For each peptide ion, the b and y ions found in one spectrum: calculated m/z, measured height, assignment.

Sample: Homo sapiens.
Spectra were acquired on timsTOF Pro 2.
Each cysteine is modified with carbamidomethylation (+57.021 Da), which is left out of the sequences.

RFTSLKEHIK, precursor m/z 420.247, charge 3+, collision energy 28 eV
397.256 [664] "y3";
405.224 [496] "b3";
431.743 [999] "b7++";
478.282 [798] "y8++";
492.257 [858] "b4";
500.272 [798] "b8++";
526.298 [362] "y4";
605.341 [530] "b5";
654.393 [704] "y5";
767.477 [530] "y6";
862.478 [463] "b7";
999.537 [402] "b8"

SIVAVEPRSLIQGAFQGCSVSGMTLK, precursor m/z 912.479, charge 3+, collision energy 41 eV
300.192 [578] "b3";
371.229 [367] "b4";
549.307 [813] "y5";
584.278 [800] "y11++";
636.339 [626] "y6";
693.331 [782] "y13++";
711.409 [584] "b14++";
785.871 [824] "y15++";
1020.522 [999] "y19++";
1039.491 [367] "y10";
1069.048 [819] "y20++";
1122.576 [662] "b22++";
1133.570 [331] "y21++";
1183.104 [541] "y22++";
1218.622 [451] "y23++";
1268.156 [391] "y24++";
1314.618 [445] "y12";
1421.811 [319] "b14"

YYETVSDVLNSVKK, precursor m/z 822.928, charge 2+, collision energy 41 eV
327.134 [779] "b2";
374.276 [449] "y3";
456.177 [787] "b3";
461.308 [423] "y4";
557.224 [779] "b4";
575.351 [999] "y5";
656.293 [398] "b5";
688.435 [610] "y6";
743.325 [643] "b6";
787.504 [533] "y7";
858.352 [423] "b7";
902.531 [779] "y8";
989.563 [754] "y9";
1088.631 [542] "y10";
1189.679 [491] "y11";
1318.721 [525] "y12"

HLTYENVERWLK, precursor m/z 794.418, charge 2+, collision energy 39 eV
251.150 [962] "b2";
352.198 [798] "b3";
515.261 [669] "b4";
602.377 [999] "y4";
644.304 [467] "b5";
731.420 [687] "y5";
830.488 [275] "y6";
857.415 [238] "b7";
944.531 [724] "y7";
1073.574 [641] "y8";
1142.559 [394] "b9";
1236.637 [779] "y9";
1328.638 [394] "b10";
1337.685 [871] "y10";
1450.769 [458] "y11"